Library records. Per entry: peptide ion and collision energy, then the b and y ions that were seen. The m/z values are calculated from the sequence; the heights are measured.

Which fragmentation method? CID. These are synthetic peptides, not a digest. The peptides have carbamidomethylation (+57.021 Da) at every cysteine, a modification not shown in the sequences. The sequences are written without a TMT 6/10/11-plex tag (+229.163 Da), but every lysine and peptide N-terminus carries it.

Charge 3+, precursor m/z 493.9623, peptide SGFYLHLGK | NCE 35
(376.276 60) y1
(433.297 910) y2
(467.753 1000) b6++
(480.297 20) y6++
(521.292 30) b3
(524.295 340) b7++
(546.381 660) y3
(552.806 40) b8++
(553.832 30) y7++
(683.440 80) y4
(684.355 190) b4
(796.524 40) y5
(797.440 580) b5
(934.498 20) b6

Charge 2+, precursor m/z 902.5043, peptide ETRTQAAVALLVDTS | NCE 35
(359.213 20) b1
(494.275 40) b7++
(534.277 20) y5
(543.809 70) b8++
(579.327 270) b9++
(616.362 10) b3
(635.869 550) b10++
(692.411 590) b11++
(717.409 10) b4
(718.398 10) y7
(723.402 10) y14++
(741.946 270) b12++
(799.459 1000) b13++
(817.467 20) y8
(845.468 40) b5
(849.983 190) b14++
(916.505 30) b6
(987.542 30) b7
(1086.610 70) b8
(1087.599 30) y11
(1157.648 70) b9
(1270.732 110) b10
(1383.816 40) b11
(1445.796 20) y14
(1482.884 10) b12

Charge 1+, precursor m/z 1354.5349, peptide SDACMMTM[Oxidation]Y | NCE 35
(432.229 240) b2
(503.266 90) b3
(663.297 310) b4
(794.337 310) b5
(852.276 10) y6
(923.313 30) y7
(925.378 490) b6
(1026.426 460) b7
(1173.461 1000) b8

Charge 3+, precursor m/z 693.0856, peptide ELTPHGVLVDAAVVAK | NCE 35
(376.276 310) y1
(404.232 20) b5++
(432.742 100) b6++
(447.313 530) y2
(482.277 190) b7++
(538.819 310) b8++
(546.381 570) y3
(573.345 30) b3
(588.353 150) b9++
(645.450 560) y4
(681.385 200) b11++
(716.487 810) y5
(752.956 80) y13++
(766.438 770) b13++
(787.524 70) y6
(807.456 40) b5
(815.972 1000) b14++
(851.490 740) b15++
(860.022 10) y15++
(902.551 120) y7
(963.546 20) b7
(1001.619 50) y8
(1114.703 20) y9

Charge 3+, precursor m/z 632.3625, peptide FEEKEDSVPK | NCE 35
(376.276 60) y1
(377.239 60) b1
(473.328 1000) y2
(496.794 70) b4++
(506.281 120) b2
(561.316 210) b5++
(572.397 50) y3
(618.829 780) b6++
(635.324 50) b3
(659.429 630) y4
(662.345 210) b7++
(695.403 170) y8++
(711.879 300) b8++
(760.406 140) b9++
(774.456 60) y5
(903.498 20) y6
(1236.651 30) b6
(1323.683 10) b7
(1422.752 40) b8

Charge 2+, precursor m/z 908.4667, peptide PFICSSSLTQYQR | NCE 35
(303.178 33) y2
(448.235 67) y7++
(466.241 100) y3
(474.291 633) b2
(535.267 22) y9++
(587.375 611) b3
(594.299 100) y4
(615.283 33) y10++
(671.825 22) y11++
(695.347 267) y5
(745.359 33) y12++
(747.406 333) b4
(808.431 111) y6
(834.438 222) b5
(895.463 144) y7
(921.470 144) b6
(982.495 211) y8
(1008.502 267) b7
(1069.527 467) y9
(1121.586 267) b8
(1222.634 222) b9
(1229.558 1000) y10
(1342.642 400) y11
(1350.693 189) b10
(1489.710 122) y12
(1513.756 111) b11
(1641.814 200) b12

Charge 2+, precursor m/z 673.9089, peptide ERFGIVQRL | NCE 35
(359.213 152) b1
(360.206 22) b4++
(416.262 43) y3
(466.282 43) b6++
(494.806 543) y8++
(515.314 174) b2
(530.311 109) b7++
(608.362 1000) b8++
(628.414 22) y5
(685.436 87) y6
(719.404 43) b4
(832.488 326) b5
(931.556 65) b6
(988.605 65) y8
(1059.615 152) b7

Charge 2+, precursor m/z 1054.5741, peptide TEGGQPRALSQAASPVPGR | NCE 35
(329.193 128) y3
(331.218 38) b1
(460.260 115) b2
(517.282 38) b3
(525.314 192) y5
(570.322 13) b9++
(574.303 77) b4
(612.346 115) y6
(613.838 38) b10++
(655.370 13) y13++
(677.867 38) b11++
(683.383 77) y7
(702.362 321) b5
(703.897 179) y14++
(713.386 103) b12++
(748.905 141) b13++
(754.421 115) y8
(767.926 13) y15++
(792.421 244) b14++
(796.437 103) y16++
(799.415 26) b6
(824.948 1000) y17++
(840.947 141) b15++
(882.479 90) y9
(889.469 115) y18++
(890.481 667) b16++
(939.008 51) b17++
(955.516 141) b7
(967.518 179) b18++
(969.511 167) y10
(1026.553 38) b8
(1082.595 77) y11
(1139.637 38) b9
(1153.632 269) y12
(1226.669 38) b10
(1354.728 64) b11
(1406.786 77) y14
(1425.765 64) b12
(1496.802 128) b13
(1583.834 179) b14
(1648.888 26) y17
(1680.887 13) b15
(1779.955 282) b16
(1934.029 141) b18

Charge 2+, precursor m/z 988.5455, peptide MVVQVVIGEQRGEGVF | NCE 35
(361.211 130) b1
(460.279 217) b2
(546.278 43) y10++
(559.348 174) b3
(664.341 174) y6
(687.406 304) b4
(734.929 261) b11++
(758.910 261) y14++
(763.440 87) b12++
(786.474 522) b5
(792.400 348) y7
(808.444 174) y15++
(827.961 522) b13++
(856.472 217) b14++
(885.543 609) b6
(906.006 1000) b15++
(921.442 174) y8
(978.464 783) y9
(998.627 261) b7
(1055.648 87) b8
(1091.548 348) y10
(1184.691 217) b9
(1190.616 391) y11
(1289.685 261) y12
(1312.750 87) b10
(1417.743 304) y13
(1516.812 348) y14
(1615.880 217) y15

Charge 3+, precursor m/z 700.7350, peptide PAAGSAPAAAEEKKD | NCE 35
(398.260 333) b2
(424.784 417) y3++
(469.297 396) b3
(489.305 604) y4++
(491.303 250) y2
(526.319 125) b4
(553.827 271) y5++
(589.345 292) y6++
(613.351 313) b5
(624.864 292) y7++
(660.382 125) y8++
(684.388 833) b6
(708.909 250) y9++
(744.427 229) y10++
(781.441 83) b7
(787.943 250) y11++
(805.451 333) b13++
(816.454 1000) y12++
(848.561 146) y3
(852.478 729) b8
(887.491 250) y14++
(923.515 104) b9
(977.603 167) y4
(994.552 83) b10
(1106.646 146) y5
(1123.594 167) b11
(1177.683 62) y6
(1248.720 83) y7
(1252.637 125) b12
(1416.810 167) y9

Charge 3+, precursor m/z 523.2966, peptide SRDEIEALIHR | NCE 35
(175.119 643) y1
(237.155 143) b2++
(294.669 643) b3++
(312.178 143) y2
(359.190 571) b4++
(415.732 214) b5++
(425.262 214) y3
(426.259 71) y7++
(473.303 214) b2
(480.253 643) b6++
(490.780 143) y8++
(515.772 357) b7++
(538.346 214) y4
(548.293 71) y9++
(572.314 1000) b8++
(588.330 71) b3
(609.383 500) y5
(628.856 1000) b9++
(697.385 857) b10++
(738.426 214) y6
(851.510 214) y7
(980.552 143) y8
(1143.621 143) b8
(1256.705 286) b9

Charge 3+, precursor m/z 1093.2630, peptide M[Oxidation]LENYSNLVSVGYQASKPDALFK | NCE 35
(376.276 143) y1
(377.206 48) b1
(523.344 143) y2
(619.332 48) b3
(636.428 95) y3
(638.905 48) y7++
(682.421 95) y8++
(707.465 524) y4
(717.940 95) y9++
(733.375 95) b4
(781.969 95) y10++
(822.492 48) y5
(863.501 143) y11++
(892.011 238) y12++
(896.439 95) b5
(919.545 1000) y6
(941.546 143) y13++
(983.471 48) b6
(985.062 524) y14++
(1034.596 143) y15++
(1148.159 619) y17++
(1180.122 381) b17++
(1191.675 143) y18++
(1210.598 95) b8
(1273.207 95) y19++
(1276.803 48) y7
(1286.162 333) b19++
(1309.666 190) b9
(1321.680 95) b20++
(1330.228 190) y20++
(1363.835 143) y8
(1394.750 143) y21++
(1396.698 48) b10
(1434.872 95) y9
(1451.757 143) b22++
(1562.931 143) y10